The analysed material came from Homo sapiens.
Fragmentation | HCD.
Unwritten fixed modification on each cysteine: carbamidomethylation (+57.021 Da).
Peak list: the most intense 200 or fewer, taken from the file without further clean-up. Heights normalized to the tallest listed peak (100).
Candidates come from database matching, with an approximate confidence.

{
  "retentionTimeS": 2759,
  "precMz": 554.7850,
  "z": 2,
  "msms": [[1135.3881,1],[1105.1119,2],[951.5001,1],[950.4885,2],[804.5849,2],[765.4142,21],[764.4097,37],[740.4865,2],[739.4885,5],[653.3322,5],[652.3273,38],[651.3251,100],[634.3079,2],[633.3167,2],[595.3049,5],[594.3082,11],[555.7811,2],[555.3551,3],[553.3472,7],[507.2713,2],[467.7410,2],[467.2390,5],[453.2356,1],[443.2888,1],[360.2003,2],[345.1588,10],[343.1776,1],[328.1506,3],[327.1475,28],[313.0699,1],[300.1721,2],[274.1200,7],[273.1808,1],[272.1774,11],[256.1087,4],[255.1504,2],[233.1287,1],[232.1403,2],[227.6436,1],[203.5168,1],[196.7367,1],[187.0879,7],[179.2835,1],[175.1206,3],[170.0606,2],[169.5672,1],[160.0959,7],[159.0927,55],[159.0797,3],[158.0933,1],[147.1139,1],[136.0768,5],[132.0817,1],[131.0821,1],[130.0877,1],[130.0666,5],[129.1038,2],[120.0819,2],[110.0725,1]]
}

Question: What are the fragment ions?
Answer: y1 = 175.1206, y2 = 232.1403, y3 = 360.2003, y4 = 507.2713, y5 = 594.3082, y6 = 651.3251, y7 = 764.4097, y8 = 950.4885, b2 = 159.0797, b3 = 345.1588, y1-17 = 158.0933, y3-17 = 343.1776, y6-18 = 633.3167, y6-17 = 634.3079, y8-17^2+ = 467.2390, b3-18 = 327.1475, a2 = 131.0821, SW-18 internal = 256.1087, WL-28 internal = 272.1774, SW internal = 274.1200, WL internal = 300.1721, Imm-F = 120.0819, Imm-W = 159.0927, Imm-W M+1 = 160.0959, WL-28 internal M+1 = 273.1808, b3-18 M+1 = 328.1506, y8-17^2+ M+1 = 467.7410, y6 M+1 = 652.3273, y6 M+2 = 653.3322, y7 M+1 = 765.4142, y8 M+1 = 951.5001

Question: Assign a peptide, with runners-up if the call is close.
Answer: ASWLGSFQGR - high

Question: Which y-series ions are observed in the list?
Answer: y1, y2, y3, y4, y5, y6, y7 and y8.